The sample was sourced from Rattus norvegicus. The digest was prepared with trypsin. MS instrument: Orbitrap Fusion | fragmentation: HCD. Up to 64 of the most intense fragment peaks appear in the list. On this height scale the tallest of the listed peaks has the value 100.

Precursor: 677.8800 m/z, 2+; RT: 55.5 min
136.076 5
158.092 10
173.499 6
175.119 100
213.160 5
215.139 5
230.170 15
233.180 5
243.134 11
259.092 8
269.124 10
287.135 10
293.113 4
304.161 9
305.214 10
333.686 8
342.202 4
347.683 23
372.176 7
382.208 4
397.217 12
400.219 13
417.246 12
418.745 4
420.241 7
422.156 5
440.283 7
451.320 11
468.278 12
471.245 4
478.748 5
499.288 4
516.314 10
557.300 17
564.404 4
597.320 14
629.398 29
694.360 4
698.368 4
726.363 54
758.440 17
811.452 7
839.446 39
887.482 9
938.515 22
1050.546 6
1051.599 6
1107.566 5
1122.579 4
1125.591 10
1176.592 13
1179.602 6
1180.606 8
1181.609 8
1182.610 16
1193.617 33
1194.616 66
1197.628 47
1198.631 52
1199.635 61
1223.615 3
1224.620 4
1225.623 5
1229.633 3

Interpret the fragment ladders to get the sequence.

The precursor at m/z 677.8800 with charge 2+ has a neutral mass of 1353.745 Da.

y series from the C-terminal end, starting value H2O + H+ (19.018):
y1 175.119: +156.101 = R
y2 304.161: +129.042 = E
y3 417.246: +113.085 = L/I
y4 516.314: +99.068 = V
y5 629.398: +113.084 = L/I
y6 758.440: +129.042 = E
y7 887.482: +129.042 = E
End of the y ladder to MH+: 467.27 = Y with the terminal +304.21

b series, read from the N-terminus, beginning at a proton (1.007):
b1 468.278: +467.271 = Y with the terminal +304.21
b2 597.320: +129.042 = E
b3 726.363: +129.043 = E
b4 839.446: +113.083 = L/I
b5 938.515: +99.069 = V
b6 1051.599: +113.084 = L/I
Final b -> MH+ less water: 285.14 = a gap that may be E + R, or V + W (this step gives no order)

Sequence matched: (tmtpro)-YEEIVLER (theoretical mass 1353.746 Da). These steps cannot tell L from I.

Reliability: near certain, 99%
Peak labels: immonium Y 136.076 | y(1)-NH3 158.092 | y(1) 175.119 | int(IV) 213.160 | int(EI-CO) 215.139 | int(EI) 243.134 | int(EE) 259.092 | y(2)-NH3 287.135 | y(2) 304.161 | whole tag 305.214 | int(EIV) 342.202 | int(EEI) 372.176 | y(3)-NH3 400.219 | y(3) 417.246 | a(1) 440.283 | b(1) 468.278 | int(EEIV) 471.245 | y(4)-NH3 499.288 | y(4) 516.314 | b(2) 597.320 | y(5) 629.398 | a(3) 698.368 | b(3) 726.363 | y(6) 758.440 | a(4) 811.452 | b(4) 839.446 | y(7) 887.482 | b(5) 938.515 | b(6) 1051.599